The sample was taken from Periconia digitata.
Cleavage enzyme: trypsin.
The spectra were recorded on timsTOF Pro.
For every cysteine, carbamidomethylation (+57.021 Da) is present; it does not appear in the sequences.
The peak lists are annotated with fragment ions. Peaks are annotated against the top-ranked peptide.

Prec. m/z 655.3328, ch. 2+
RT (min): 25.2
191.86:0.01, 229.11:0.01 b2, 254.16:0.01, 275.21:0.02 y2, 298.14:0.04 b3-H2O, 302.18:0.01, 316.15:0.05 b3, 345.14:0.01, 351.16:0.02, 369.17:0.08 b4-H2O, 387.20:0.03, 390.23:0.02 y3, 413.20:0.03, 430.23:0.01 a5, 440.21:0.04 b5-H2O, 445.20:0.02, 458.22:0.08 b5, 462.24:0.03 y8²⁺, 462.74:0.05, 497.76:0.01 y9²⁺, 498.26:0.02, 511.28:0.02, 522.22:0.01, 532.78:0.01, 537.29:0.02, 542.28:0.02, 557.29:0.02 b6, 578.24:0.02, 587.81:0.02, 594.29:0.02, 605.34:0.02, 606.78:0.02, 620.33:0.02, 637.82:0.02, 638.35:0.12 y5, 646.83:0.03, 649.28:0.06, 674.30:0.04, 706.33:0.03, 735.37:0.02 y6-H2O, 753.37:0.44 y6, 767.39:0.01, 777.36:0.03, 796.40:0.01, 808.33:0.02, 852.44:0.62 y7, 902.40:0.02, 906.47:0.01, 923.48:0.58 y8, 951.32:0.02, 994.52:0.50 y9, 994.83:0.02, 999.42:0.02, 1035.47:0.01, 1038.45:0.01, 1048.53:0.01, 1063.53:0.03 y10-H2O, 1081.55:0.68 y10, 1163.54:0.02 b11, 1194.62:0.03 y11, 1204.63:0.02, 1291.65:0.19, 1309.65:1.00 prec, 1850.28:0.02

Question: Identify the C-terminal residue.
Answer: Residue: lysine (K).

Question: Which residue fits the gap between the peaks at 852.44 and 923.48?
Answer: A difference of 71.04 is observed; it matches alanine (A), residue mass 71.04.

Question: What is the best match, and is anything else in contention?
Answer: DLSAAVDTFDKK (confident)

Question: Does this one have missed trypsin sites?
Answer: The sequence shows 1: after K11.

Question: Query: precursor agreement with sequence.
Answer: Error -3.9 ppm vs. calculated m/z 655.3353.